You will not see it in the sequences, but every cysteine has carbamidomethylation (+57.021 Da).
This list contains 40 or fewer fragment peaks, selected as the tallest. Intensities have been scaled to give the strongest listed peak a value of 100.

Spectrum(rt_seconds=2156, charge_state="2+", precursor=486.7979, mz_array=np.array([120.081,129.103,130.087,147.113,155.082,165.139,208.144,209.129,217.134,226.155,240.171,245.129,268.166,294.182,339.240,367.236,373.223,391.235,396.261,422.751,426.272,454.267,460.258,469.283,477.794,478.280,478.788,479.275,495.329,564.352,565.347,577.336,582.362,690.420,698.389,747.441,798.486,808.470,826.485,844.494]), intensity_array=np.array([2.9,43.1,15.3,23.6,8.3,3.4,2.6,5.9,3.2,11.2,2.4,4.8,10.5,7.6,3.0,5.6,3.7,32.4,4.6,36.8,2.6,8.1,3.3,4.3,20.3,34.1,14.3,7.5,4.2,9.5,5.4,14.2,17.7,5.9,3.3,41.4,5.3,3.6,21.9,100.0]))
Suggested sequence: KPGIVSPFK (0.99)
Monoisotopic mass: 971.5804 Da
Precursor error: +0.9 ppm
Explained intensity: 92%
Protein: Cerebral cavernous malformations 2 protein (CCM2, Q9BSQ5)
Taxon: Homo sapiens
Order not shown by the fragments: none
Labelled peaks: 147.113 y(1), 294.182 y(2), 391.235 y(3), 577.336 y(5), 690.420 y(6), 747.441 y(7), 844.494 y(8), 422.751 y(8)²⁺, 226.155 b(2), 396.261 b(4), 495.329 b(5), 582.362 b(6), 826.485 b(8), 129.103 y(1)-H2O, 130.087 y(1)-NH3, 373.223 y(3)-H2O, 460.258 y(4)-H2O, 208.144 b(2)-H2O, 209.129 b(2)-NH3, 564.352 b(6)-H2O, 808.470 b(8)-H2O, 798.486 a(8), 477.794 parent-H2O²⁺, 478.280 parent-NH3²⁺, 155.082 internal-PG, 217.134 internal-PF-CO, 245.129 internal-PF, 268.166 internal-PGI, 367.236 internal-PGIV, 454.267 internal-PGIVS, 120.081 imm(F)

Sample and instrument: Origin (species): Homo sapiens. The peptides come from proteins digested with trypsin. These are HCD spectra.